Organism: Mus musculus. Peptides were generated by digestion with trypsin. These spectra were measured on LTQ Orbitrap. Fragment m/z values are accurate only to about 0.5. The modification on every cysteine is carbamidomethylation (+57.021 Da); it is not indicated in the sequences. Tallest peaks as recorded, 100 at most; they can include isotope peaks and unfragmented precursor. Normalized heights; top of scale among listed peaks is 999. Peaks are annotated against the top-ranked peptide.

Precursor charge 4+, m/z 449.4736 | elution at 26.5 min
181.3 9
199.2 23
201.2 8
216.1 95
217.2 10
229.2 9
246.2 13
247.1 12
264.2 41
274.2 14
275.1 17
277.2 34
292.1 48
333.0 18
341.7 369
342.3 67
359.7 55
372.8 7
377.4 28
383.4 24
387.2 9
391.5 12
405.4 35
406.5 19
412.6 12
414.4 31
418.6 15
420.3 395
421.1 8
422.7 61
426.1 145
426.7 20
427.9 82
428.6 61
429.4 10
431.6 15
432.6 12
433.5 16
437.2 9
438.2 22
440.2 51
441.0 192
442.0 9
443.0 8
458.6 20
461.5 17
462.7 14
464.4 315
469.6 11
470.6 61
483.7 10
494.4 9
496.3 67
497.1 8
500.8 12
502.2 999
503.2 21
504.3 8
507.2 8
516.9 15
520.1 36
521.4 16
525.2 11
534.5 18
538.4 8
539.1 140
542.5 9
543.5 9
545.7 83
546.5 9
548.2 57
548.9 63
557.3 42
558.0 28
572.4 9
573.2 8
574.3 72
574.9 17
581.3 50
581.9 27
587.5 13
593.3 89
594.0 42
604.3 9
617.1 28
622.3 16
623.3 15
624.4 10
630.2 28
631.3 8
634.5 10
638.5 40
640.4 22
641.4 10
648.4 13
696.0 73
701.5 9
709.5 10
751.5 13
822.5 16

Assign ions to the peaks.
341.7 y5²⁺, 574.3 y9²⁺, 638.5 y10²⁺ +Q, 426.1 y10³⁺, 696.0 y11²⁺ +D, 464.4 y11³⁺, 545.7 y13³⁺ +MI, 292.1 b2 +CM, 520.1 b4 +ID, 557.3 b9²⁺, 502.2 y12³⁺ or b4-H2O, 539.1 y8²⁺ or b13³⁺

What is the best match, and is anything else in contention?
CMIDQAHQEER(+6.02)PIR(+6.02) (confidence 0.99)